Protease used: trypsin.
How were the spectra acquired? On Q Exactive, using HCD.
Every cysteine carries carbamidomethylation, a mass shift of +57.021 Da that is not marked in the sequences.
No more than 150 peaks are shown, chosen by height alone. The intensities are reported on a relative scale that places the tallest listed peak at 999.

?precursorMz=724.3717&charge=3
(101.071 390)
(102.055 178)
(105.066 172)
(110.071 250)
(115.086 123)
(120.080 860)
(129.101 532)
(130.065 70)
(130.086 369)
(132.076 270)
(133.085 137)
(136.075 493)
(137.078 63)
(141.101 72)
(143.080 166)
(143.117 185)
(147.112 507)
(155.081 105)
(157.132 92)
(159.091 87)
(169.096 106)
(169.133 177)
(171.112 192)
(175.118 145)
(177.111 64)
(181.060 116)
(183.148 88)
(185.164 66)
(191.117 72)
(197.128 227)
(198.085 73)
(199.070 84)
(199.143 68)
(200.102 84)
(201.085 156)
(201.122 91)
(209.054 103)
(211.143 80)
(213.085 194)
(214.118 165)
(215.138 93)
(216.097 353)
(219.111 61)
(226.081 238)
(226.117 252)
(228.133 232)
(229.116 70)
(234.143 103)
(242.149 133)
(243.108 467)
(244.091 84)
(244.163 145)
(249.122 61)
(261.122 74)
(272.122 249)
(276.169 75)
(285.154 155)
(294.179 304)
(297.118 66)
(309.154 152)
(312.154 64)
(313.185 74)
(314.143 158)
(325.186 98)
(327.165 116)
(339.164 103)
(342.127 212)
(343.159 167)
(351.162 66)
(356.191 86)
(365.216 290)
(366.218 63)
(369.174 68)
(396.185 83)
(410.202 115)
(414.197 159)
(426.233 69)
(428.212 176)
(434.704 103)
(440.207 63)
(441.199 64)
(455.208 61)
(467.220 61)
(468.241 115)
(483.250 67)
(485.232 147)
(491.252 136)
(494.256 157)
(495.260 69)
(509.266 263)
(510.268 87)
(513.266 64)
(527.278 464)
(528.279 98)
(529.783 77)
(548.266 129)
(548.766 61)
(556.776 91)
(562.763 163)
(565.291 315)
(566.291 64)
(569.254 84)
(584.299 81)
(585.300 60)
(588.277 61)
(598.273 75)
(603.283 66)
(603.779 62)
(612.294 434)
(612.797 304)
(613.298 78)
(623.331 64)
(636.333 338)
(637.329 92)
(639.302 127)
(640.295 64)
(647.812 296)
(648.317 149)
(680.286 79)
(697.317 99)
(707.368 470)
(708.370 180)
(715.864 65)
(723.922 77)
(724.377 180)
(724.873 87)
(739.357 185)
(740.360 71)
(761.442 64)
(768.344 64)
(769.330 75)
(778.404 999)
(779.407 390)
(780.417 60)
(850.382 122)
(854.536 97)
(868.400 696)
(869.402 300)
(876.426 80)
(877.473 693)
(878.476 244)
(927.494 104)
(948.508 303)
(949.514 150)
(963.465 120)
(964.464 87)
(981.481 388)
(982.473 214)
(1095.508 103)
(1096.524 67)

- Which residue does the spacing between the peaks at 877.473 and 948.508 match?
  Measured gap 71.035 versus residue mass 71.037: a match to alanine (A).

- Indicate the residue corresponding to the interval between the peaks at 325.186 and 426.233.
  Observed difference: 101.047. Matching residue: threonine (T). Residue mass: 101.048.

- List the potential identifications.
  VPQTTPDEINQAVAAAAEAFK
Certainty: 90%
Lower-ranked matches: PVQTTPDEINQAVAAAAEAFK (10%)
Two adjacent residues could be the other way round.

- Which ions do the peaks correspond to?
  y8 778.404
imm(F) 120.080
b8 868.400
y9 877.473
y1-H2O 129.101
y1 147.112
y7 707.368
internal NQ 243.108
b5 527.278
imm(Q) 101.071
y8 isotope 779.407
b9 981.481
y1-NH3 130.086
y6 636.333
y5 565.291
y2 294.179
y10 948.508
b8 isotope 869.402
y3 365.216
b5-H2O 509.266
internal PQ 226.117
internal AAE 272.122
y9 isotope 878.476
internal IN 228.133
b2 197.128
internal PDE 342.127
internal PD 213.085
internal AV 171.112
b7 739.357
internal AV-CO 143.117
y7 isotope 708.370
imm(E) 102.055
a2 169.133
internal PQTT 428.212
internal AAAE 343.159
internal AA 143.080
internal AAA 214.118
internal NQA 314.143
y4 494.256
internal AE 201.085
internal AAAA 285.154
internal PQT-H2O 309.154
y10 isotope 949.514
internal EINQ 485.232
internal AVA 242.149
y5-NH3 548.266
internal AA-CO 115.086
b8-H2O 850.382
b9-H2O 963.465
internal PQT 327.165
b5 isotope 528.279
b3 325.186
b5-H2O isotope 510.268
b9-H2O isotope 964.464
internal INQ 356.191
internal QA 200.102
internal PDEIN 569.254
y11-H2O++ 529.783
y2-H2O 276.169
internal AVAA 313.185
internal AF-CO 191.117
b7 isotope 740.360
b4 426.233
y4 isotope 495.260
y5 isotope 566.291
y3 isotope 366.218
internal PDEI 455.208
internal AF 219.111
y8 2nd isotope 780.417

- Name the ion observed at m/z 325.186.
  Ion: b3. m/z: 325.186. Corresponds to the first 3 residues (VPQ), charge 1+.

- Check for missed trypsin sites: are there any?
  None present.

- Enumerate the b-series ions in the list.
  b2, b3, b4, b5, b7, b8 and b9.